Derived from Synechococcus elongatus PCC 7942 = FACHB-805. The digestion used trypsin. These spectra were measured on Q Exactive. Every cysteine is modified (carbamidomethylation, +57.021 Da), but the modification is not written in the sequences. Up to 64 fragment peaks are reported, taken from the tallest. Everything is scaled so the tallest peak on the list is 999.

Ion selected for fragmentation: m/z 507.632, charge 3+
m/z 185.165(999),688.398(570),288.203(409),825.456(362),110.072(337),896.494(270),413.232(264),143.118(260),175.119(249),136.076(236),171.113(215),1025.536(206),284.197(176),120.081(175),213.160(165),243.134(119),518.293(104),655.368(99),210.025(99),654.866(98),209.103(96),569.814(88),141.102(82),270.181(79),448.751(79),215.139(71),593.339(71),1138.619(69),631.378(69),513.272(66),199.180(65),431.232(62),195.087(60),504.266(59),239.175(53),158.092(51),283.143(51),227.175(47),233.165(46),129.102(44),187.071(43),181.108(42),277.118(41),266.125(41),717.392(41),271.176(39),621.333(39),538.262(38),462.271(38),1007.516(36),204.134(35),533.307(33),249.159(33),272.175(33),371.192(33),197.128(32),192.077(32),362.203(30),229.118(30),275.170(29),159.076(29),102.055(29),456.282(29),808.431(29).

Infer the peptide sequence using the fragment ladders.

Precursor neutral mass is 1519.874 Da (m/z 507.632, charge state 3+).

The y ions, taken from the C-terminus, build up from water plus a proton (19.018):
y1 175.119: +156.101 = R
y2 288.203: +113.084 = L/I
y4 518.293: +230.090 = a gap, perhaps E + T, or M + V
y5 631.378: +113.085 = L/I
y6 688.398: +57.020 = G
y7 825.456: +137.058 = H
y8 896.494: +71.038 = A
y9 1025.536: +129.042 = E
y10 1138.619: +113.083 = L/I
Delta mass, final y ion to intact peptide (MH+): 382.26 = a stretch of undetermined residues

From the N-terminus, the b series, with one proton (1.007) as its origin:
b2 213.160: +212.153 = a gap, perhaps L/I + V
b3 270.181: +57.021 = G

Given the precursor mass, the b ion at 270.181 and the y ion at 1138.619 break bonds that are 113.09 apart: L/I

Partial sequence: [212.153 Da]GLLEAHGL[230.090 Da]LR. Leu and Ile weigh the same, so both are written L.

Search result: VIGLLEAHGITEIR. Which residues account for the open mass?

212.153: VI, 212.152 by calculation
230.090: TE, 230.090 by calculation
Whole peptide: calculated 1519.872 Da, measured 1519.874.

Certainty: near certain, 99%
Interpreted peaks: [(102.055, "E immonium"), (110.072, "H immonium"), (143.118, "IG-28 internal"), (158.092, "y1-17"), (171.113, "IG internal"), (175.119, "y1"), (181.108, "AH-28 internal"), (185.165, "a2"), (195.087, "HG internal"), (197.128, "IT-18 internal"), (199.180, "LL-28 internal"), (209.103, "AH internal"), (213.160, "b2"), (215.139, "IT internal"), (227.175, "LL internal"), (243.134, "LE internal"), (266.125, "AHG internal"), (270.181, "b3"), (271.176, "y2-17"), (284.197, "IGL internal"), (288.203, "y2"), (413.232, "y7^2"), (448.751, "y8^2"), (504.266, "y9-18^2"), (513.272, "y9^2"), (518.293, "y4"), (569.814, "y10^2"), (631.378, "y5"), (654.866, "y12^2"), (655.368, "y12^2 isotope"), (688.398, "y6"), (808.431, "y7-17"), (825.456, "y7"), (896.494, "y8"), (1025.536, "y9"), (1138.619, "y10")]